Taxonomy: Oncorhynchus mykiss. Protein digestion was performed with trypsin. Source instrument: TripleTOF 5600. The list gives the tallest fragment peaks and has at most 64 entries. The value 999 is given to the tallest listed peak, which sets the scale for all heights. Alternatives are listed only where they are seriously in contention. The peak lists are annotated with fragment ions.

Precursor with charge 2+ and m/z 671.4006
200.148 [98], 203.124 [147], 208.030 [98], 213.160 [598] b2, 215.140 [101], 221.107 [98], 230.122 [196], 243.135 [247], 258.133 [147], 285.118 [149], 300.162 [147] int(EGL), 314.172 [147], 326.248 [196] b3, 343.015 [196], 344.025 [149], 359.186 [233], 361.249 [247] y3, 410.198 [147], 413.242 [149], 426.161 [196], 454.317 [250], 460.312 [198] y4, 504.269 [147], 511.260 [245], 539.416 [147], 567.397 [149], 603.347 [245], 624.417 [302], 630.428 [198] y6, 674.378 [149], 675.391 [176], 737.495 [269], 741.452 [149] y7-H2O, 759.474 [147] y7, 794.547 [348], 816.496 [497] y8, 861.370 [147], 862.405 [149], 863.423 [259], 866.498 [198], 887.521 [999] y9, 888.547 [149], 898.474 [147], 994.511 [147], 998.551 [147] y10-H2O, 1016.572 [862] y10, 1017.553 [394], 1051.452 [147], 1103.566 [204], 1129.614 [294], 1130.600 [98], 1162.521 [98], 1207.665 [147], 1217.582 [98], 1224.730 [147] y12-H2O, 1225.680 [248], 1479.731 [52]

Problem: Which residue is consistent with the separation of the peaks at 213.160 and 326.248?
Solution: The gap is 113.088, which matches leucine or isoleucine (L/I), residue mass 113.084.

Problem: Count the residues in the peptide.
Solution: It has 13 residues.

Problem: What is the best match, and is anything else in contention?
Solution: VLLEAGEGLVTLK [very strong]

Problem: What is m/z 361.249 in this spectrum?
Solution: Ion: y3. m/z: 361.249. Corresponds to the last 3 residues (TLK), charge 1+.

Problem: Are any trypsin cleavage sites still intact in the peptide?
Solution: There are none.

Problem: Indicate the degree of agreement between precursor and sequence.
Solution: Computed m/z 671.4030, giving -3.6 ppm error.

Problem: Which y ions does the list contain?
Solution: y3, y4, y6, y7, y8, y9 and y10.